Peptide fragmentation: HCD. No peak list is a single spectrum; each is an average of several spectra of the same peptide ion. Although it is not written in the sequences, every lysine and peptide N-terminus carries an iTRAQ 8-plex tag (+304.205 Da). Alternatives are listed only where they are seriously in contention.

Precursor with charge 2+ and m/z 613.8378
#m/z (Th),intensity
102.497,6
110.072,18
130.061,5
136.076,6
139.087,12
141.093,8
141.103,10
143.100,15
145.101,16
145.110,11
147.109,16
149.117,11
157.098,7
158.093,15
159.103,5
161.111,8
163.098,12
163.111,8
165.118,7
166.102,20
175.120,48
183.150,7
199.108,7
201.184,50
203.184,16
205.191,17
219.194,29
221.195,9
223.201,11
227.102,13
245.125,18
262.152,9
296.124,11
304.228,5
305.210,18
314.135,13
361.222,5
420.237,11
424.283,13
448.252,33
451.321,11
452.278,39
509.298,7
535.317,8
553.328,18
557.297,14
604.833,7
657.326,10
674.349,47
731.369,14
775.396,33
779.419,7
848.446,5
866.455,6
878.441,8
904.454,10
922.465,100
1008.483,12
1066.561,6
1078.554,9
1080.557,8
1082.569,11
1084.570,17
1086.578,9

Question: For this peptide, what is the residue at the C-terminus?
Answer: R, arginine.

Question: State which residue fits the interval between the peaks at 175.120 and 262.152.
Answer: The gap is 87.032, which matches serine (S), residue mass 87.032.

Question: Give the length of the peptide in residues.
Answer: Length: 8 residues.

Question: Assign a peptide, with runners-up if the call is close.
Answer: FTPESVSR [near certain]

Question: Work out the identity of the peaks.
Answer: 158.09 = y1-NH3; 175.12 = y1; 245.13 = y2-NH3; 262.15 = y2; 296.12 = PES-H2O internal; 305.21 = whole tag; 314.14 = PES internal; 361.22 = y3; 424.28 = a1; 448.25 = y4; 452.28 = b1; 535.32 = b2-H2O; 553.33 = b2; 604.83 = prec-H2O^2; 657.33 = y6-NH3; 674.35 = y6; 775.40 = y7; 779.42 = b4; 848.45 = b5-H2O; 866.46 = b5

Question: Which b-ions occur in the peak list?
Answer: b1, b2, b4 and b5.